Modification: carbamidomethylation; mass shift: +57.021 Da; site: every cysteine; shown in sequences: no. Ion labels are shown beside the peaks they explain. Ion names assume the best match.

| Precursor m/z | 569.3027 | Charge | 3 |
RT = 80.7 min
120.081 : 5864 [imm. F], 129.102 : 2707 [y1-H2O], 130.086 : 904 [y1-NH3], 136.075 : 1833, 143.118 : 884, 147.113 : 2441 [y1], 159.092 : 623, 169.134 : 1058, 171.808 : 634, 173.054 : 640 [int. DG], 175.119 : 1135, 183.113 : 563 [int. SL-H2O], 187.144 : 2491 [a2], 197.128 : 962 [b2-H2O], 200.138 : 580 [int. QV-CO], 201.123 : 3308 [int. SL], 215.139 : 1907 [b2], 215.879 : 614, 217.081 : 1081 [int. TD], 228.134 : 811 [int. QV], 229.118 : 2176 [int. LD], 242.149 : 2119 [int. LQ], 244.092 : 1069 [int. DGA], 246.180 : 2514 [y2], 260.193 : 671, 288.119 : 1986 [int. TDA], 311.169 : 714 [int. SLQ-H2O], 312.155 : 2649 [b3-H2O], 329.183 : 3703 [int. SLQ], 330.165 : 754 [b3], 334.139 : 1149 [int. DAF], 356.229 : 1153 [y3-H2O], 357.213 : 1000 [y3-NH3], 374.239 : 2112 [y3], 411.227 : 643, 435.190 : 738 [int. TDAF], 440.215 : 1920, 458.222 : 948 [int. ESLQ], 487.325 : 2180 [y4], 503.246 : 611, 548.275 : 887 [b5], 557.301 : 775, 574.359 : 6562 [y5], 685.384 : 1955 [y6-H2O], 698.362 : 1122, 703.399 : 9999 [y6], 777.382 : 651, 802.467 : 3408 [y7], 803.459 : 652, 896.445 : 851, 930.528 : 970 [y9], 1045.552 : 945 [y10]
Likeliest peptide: LTDAFLDGAVESLQVK
Assignment confidence: 99%
Formula: C76H124N18O26 | Monoisotopic mass: 1704.8934 Da | Error: -4.2 ppm | Explained intensity: 84% | Measured neutral mass: 1704.886 Da

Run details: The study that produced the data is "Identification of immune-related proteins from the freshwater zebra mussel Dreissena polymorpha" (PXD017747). organism=Dreissena polymorpha. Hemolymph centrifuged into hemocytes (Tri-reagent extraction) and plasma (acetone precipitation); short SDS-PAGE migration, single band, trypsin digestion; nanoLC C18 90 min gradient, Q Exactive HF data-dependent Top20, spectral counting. Peptides were generated by digestion with trypsin. Tandem mass spectra were obtained on Q Exactive HF.